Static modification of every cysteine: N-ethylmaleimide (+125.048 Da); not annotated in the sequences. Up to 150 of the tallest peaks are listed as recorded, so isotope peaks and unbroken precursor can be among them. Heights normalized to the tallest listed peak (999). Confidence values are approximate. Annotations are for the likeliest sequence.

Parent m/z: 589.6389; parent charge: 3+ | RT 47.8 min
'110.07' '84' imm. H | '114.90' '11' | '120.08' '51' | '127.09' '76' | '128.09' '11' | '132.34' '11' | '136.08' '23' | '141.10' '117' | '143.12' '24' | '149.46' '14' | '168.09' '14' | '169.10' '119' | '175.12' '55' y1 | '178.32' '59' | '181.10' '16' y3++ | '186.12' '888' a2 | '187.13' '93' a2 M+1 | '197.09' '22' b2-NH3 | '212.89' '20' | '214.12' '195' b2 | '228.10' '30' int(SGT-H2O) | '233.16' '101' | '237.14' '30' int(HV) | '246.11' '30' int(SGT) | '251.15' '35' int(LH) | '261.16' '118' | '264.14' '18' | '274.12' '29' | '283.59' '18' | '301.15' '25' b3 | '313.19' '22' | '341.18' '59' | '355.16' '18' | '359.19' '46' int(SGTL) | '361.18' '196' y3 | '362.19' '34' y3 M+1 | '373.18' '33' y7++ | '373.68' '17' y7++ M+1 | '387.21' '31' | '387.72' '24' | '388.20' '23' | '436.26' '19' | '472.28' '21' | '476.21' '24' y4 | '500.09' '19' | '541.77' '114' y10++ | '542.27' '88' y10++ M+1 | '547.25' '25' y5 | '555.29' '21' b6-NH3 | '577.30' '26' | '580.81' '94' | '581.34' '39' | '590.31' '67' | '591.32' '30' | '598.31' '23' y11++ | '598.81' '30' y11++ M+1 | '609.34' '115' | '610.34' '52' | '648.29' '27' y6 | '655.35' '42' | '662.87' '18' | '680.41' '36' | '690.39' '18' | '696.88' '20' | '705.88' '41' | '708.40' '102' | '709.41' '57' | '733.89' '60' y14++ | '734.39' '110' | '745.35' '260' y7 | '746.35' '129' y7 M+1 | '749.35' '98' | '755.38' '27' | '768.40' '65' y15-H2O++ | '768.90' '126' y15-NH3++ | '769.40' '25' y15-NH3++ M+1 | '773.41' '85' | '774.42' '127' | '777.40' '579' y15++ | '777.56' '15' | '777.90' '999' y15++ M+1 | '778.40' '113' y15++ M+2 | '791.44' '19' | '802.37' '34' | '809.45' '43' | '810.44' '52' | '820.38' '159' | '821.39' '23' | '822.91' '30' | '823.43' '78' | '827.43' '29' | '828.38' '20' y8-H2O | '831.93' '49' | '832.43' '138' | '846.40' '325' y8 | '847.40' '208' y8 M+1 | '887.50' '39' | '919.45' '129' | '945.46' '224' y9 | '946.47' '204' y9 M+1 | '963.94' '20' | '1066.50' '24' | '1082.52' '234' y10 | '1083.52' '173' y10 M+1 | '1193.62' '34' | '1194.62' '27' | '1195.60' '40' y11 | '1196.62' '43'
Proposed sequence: NVSGTLLHVTPTADGER
Assignment confidence: almost certain, 99%
Modifications: none | Elemental formula: C74H123N23O27 | Matched intensity: 65% | Cleavages seen: 12 of 16 | Precursor neutral mass: 1765.895 Da | Stretches of unproven order: N1-V2, G4-L6, G15-E16

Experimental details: Organisms in this study: Yarrowia lipolytica and Rhodotorula toruloides. Recorded for this sample: strain: IFO0880; material: cells; method: label-free data-dependent acquisition, Orbitrap Fusion Lumos. Digestion enzyme: trypsin. Fragmentation was done with HCD.